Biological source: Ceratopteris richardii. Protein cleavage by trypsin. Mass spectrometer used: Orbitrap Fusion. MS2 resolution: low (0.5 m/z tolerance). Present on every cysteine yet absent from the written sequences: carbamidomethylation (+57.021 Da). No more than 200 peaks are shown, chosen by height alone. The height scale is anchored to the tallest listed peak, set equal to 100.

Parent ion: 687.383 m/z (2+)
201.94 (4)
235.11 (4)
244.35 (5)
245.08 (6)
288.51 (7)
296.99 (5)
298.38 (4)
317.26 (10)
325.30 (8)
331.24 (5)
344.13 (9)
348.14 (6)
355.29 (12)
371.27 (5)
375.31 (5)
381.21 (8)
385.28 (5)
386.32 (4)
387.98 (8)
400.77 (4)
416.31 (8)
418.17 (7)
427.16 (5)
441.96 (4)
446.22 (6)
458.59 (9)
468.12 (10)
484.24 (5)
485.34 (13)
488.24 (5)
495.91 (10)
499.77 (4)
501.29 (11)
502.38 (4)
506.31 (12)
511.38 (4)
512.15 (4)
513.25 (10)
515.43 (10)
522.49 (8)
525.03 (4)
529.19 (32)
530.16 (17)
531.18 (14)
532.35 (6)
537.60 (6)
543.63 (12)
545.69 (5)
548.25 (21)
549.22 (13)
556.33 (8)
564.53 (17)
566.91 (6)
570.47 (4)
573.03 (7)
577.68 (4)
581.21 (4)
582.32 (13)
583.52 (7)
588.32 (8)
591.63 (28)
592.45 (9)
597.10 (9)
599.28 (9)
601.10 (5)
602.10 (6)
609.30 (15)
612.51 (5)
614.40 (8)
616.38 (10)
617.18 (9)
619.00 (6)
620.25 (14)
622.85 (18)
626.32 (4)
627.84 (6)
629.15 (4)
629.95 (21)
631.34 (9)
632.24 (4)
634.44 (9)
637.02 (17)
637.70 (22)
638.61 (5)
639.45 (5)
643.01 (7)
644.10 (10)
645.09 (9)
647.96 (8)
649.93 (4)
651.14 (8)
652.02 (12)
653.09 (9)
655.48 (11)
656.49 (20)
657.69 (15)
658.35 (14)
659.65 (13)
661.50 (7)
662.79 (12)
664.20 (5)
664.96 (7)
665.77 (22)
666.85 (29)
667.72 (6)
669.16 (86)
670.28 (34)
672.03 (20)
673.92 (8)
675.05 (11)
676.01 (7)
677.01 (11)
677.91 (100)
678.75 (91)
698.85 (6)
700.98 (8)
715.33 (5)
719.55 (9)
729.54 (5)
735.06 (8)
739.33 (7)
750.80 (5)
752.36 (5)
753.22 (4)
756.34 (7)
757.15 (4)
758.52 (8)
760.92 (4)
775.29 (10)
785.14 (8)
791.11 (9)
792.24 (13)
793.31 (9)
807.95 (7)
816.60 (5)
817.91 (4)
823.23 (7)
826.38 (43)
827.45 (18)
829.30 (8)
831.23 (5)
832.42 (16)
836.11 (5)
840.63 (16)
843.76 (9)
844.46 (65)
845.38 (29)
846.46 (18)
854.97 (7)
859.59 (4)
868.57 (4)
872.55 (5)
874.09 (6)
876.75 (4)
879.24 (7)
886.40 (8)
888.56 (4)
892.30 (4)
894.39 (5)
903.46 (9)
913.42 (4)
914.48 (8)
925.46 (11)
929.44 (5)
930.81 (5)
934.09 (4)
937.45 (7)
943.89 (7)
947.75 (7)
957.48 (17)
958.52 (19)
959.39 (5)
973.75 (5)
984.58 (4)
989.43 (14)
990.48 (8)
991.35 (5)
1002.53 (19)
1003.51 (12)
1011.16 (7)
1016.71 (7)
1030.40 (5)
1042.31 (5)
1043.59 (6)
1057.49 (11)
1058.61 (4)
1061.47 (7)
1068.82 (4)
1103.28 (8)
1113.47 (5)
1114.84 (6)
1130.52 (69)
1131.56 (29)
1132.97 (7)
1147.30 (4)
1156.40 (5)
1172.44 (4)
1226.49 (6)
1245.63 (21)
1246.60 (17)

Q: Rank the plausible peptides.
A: KGQAYPFPIQPK - 99%

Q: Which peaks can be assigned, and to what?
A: 385.28 -> b4 | 485.34 -> y4 | 548.25 -> b5 | 582.32 -> y5 | 677.91 -> p-H2O++ | 826.38 -> y7 | 827.45 -> y7 M+1 | 984.58 -> b9-H2O | 989.43 -> y8 | 990.48 -> y8 M+1 | 1002.53 -> b9 | 1003.51 -> b9 M+1 | 1130.52 -> b10 | 1131.56 -> b10 M+1 | 1245.63 -> y11 | 1246.60 -> y11 M+1

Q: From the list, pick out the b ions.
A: b4, b5, b9 and b10.

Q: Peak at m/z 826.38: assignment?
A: m/z 826.38 is identified as y7, representing the last 7 residues (PFPIQPK), charge 1+.

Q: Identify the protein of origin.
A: Laccase (KP509_34G019700, A0A8T2QJC7), residues 262 to 273.